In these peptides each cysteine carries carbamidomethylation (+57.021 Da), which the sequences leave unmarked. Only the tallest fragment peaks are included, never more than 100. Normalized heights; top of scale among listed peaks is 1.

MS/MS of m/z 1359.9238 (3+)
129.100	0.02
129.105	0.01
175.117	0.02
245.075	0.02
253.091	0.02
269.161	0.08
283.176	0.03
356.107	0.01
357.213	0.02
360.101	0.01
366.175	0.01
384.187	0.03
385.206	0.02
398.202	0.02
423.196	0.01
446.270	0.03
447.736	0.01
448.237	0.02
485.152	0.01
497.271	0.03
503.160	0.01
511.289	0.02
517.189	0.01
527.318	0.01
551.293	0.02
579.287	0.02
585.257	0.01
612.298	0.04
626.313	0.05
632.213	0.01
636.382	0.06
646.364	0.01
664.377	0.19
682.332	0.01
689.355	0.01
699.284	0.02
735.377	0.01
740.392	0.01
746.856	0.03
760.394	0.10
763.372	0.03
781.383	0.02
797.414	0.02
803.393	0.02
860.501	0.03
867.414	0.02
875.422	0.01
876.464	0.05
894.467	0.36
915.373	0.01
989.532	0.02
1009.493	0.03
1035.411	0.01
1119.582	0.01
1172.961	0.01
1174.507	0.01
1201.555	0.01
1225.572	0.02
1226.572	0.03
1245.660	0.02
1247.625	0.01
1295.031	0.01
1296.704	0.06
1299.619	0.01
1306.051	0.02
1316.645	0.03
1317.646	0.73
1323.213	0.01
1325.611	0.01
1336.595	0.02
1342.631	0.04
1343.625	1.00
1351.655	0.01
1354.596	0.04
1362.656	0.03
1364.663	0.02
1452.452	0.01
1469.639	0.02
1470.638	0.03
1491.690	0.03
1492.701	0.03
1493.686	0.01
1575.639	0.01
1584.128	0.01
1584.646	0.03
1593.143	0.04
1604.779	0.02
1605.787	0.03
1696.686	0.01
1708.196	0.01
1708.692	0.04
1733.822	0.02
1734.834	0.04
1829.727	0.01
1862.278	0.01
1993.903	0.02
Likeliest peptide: LKDLGHPVEEEDELESGDQEDEDDESEDPGKDLDHI
Chance of being right: 99%
Formula: C167H253N43O76
Mass error: +5.9 ppm
Matched intensity: 36%
Protein: General vesicular transport factor p115 (USO1, O60763)
Protein positions: 927-962
Organism: Homo sapiens
Peak identities:
mz,ion
894.467,y8+
664.377,b6+
269.161,y2+
636.382,a6+
626.313,PGKDLD internal
876.464,y8-H2O+
1734.834,b15+ isotope
612.298,y5+
384.187,y3+
860.501,b8+
497.271,y4+
1492.701,b13+ isotope
1009.493,y9+
1605.787,b14+ isotope
1226.572,y11+ isotope
1362.656,b12+
1491.690,b13+
283.176,PGK internal
1604.779,b14+
989.532,b9+
398.202,DPGK internal
1733.822,b15+
1225.572,y11+
357.213,b3+
867.414,b15++
1469.639,y13+
511.289,PGKDL internal
1336.595,y12-H2O+
797.414,y7+
699.284,PVEEED internal
740.392,y6+
423.196,DLGH internal
1584.128,b28-NH3++
1172.961,y21++
360.101,DED internal
447.736,y8++
527.318,b5+
1696.686,y15-NH3+
1247.625,b11+
646.364,b6-H2O+
503.160,EEED internal
366.175,y3-H2O+
1174.507,b21-NH3++

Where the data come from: In terms of species, the sample is from Homo sapiens. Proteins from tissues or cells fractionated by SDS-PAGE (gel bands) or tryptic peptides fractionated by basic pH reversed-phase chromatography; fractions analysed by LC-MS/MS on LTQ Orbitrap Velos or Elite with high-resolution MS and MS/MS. Conditions of this sample: clinical group: histologically normal; time: fetal; material: liver; extract: basic reversed-phase peptide fractionation; method: basic reversed-phase fractionation, LTQ Orbitrap Elite; fraction: 06. Fragmentation was carried out by HCD.